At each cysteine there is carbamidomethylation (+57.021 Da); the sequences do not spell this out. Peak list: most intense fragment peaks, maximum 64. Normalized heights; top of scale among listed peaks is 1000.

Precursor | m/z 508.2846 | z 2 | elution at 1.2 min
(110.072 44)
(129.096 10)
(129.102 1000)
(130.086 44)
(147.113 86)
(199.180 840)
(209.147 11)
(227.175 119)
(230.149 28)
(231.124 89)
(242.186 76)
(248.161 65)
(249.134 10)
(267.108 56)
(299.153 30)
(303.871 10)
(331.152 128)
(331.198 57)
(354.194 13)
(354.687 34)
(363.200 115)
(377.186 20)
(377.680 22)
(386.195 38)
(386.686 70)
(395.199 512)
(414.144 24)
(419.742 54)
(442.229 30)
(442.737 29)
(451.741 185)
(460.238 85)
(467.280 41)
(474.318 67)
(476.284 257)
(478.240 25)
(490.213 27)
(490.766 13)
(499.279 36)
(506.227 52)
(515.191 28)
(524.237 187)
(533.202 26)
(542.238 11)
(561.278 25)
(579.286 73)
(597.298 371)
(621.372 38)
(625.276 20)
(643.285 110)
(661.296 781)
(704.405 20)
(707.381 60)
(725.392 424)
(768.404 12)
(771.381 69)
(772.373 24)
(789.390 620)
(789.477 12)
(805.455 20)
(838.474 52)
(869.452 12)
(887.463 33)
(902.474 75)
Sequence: LIKHEM(ox)TK
Reliability: near certain, 99%
Mods: oxidation on M6 | Molecular formula: C44H78N12O13S | Mass error: +1.4 ppm | Intensity explained: 90% | Bonds covered: 7 of 7 | Organism: Homo sapiens | Measured neutral mass: 1014.555 Da | Order not fixed by the main ion series: none
Explained peaks: 147.113: y1 | 248.161: y2 | 395.199: y3 | 524.237: y4 | 661.296: y5 | 331.152: y5++ | 789.390: y6 | 902.474: y7 | 451.741: y7++ | 227.175: b2 | 621.372: b5 | 768.404: b6 | 869.452: b7 | 129.102: y1-H2O | 130.086: y1-NH3 | 230.149: y2-H2O | 331.198: y3-CH4SO | 377.186: y3-H2O | 460.238: y4-CH4SO | 506.227: y4-H2O | 597.298: y5-CH4SO | 643.285: y5-H2O | 299.153: y5-CH4SO++ | 725.392: y6-CH4SO | 771.381: y6-H2O | 386.195: y6-H2O++ | 386.686: y6-NH3++ | 838.474: y7-CH4SO | 419.742: y7-CH4SO++ | 442.737: y7-H2O++ | 474.318: b4-H2O | 704.405: b6-CH4SO | 805.455: b7-CH4SO | 199.180: a2 | 476.284: p-CH4SO++ | 499.279: p-H2O++ | 242.186: int IK | 267.108: int HE | 414.144: int HEM(ox) | 515.191: int HEM(ox)T | 542.238: int KHEM(ox) | 110.072: H immonium

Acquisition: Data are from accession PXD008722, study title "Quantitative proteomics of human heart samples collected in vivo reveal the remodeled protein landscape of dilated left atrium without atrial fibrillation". The sample was prepared from Homo sapiens. Conditions of this sample: material: right atrium biopsy; clinical group: mitral valve regurgitation; fraction: 10. Peptides were generated by digestion with trypsin. Instrument: Q Exactive; fragmentation: HCD.